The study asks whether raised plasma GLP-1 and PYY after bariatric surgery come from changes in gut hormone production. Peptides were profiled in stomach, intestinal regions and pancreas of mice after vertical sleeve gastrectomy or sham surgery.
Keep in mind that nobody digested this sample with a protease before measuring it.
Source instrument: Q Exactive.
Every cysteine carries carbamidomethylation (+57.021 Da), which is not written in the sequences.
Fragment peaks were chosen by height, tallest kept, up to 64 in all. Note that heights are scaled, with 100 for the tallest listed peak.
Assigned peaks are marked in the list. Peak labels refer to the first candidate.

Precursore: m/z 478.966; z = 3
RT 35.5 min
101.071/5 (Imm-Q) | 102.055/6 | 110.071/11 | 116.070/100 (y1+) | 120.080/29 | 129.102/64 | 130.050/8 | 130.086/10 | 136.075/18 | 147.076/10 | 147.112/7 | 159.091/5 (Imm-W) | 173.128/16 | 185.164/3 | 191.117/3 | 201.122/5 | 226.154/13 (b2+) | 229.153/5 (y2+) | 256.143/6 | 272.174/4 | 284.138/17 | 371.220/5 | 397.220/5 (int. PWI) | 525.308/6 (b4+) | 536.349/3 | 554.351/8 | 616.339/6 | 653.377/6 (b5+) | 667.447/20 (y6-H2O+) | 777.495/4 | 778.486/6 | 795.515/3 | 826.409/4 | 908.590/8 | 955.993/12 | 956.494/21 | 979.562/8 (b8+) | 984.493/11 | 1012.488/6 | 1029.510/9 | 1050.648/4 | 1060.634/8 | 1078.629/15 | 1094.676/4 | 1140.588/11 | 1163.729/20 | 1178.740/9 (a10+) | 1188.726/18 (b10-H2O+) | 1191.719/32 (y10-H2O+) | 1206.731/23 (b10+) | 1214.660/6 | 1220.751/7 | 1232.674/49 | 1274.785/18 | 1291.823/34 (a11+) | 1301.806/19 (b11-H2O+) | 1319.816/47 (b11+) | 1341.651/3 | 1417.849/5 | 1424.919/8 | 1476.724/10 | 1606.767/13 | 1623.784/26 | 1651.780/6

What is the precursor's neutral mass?
Evaluating 3 × (m/z − 1.00728) gives 1433.876 Da.

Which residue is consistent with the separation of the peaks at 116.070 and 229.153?
The residue mass of leucine or isoleucine (L/I) is 113.084, which matches the gap of 113.083.

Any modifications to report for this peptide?
No, none.

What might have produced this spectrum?
KPWIQPKTKVIP [almost certain]
Probably co-isolated: PREDRATWKSNYFLK [z=4] - 147.112 -> y1+; 826.409 -> b7+; 1012.488 -> b8+; 1140.588 -> b9+; 1341.651 -> b11+; 1651.780 -> b13+